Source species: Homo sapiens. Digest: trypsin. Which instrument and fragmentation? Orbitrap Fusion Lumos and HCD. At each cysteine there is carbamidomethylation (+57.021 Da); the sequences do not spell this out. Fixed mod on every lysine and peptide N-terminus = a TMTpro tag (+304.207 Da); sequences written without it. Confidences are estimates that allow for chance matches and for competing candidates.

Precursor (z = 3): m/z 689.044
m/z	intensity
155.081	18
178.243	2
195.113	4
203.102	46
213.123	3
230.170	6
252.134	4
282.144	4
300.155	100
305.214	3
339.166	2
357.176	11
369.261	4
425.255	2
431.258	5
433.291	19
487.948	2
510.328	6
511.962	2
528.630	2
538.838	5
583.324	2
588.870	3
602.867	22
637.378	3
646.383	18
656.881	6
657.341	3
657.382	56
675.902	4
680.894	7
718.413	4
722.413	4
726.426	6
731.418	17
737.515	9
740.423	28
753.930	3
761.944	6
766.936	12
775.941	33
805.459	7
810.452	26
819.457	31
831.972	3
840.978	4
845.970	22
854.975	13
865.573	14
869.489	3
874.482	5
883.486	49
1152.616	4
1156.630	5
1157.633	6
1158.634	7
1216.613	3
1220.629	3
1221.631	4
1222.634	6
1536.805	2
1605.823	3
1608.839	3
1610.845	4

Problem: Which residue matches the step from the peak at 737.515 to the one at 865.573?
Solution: Observed 128.058, residue mass 128.059, matched to glutamine (Q).

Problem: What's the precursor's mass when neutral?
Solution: 2064.110 Da, calculated as (m/z − 1.00728) × 3.

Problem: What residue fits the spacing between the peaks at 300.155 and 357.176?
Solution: Measured gap 57.021 versus residue mass 57.021: a match to glycine (G).

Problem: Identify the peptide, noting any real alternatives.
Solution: KQPGGQSSTASAGPPS
P(correct): 99%

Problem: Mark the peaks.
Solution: y2 at 203.102, y3 at 300.155, y4 at 357.176, b1 at 737.515, b1(2+) at 369.261, b2 at 865.573, b2(2+) at 433.291, b4(2+) at 510.328, b5(2+) at 538.838, b6(2+) at 602.867, b7(2+) at 646.383, b9(2+) at 740.423, b10(2+) at 775.941, b11(2+) at 819.457, b12(2+) at 854.975, b13(2+) at 883.486, y3-H2O at 282.144, y4-H2O at 339.166, b7-H2O(2+) at 637.378, b8-H2O(2+) at 680.894, b9-H2O(2+) at 731.418, b10-H2O(2+) at 766.936, b11-H2O(2+) at 810.452, b12-H2O(2+) at 845.970, b13-H2O(2+) at 874.482, int. PG at 155.081, int. PP at 195.113, int. GPP at 252.134, tag ion at 305.214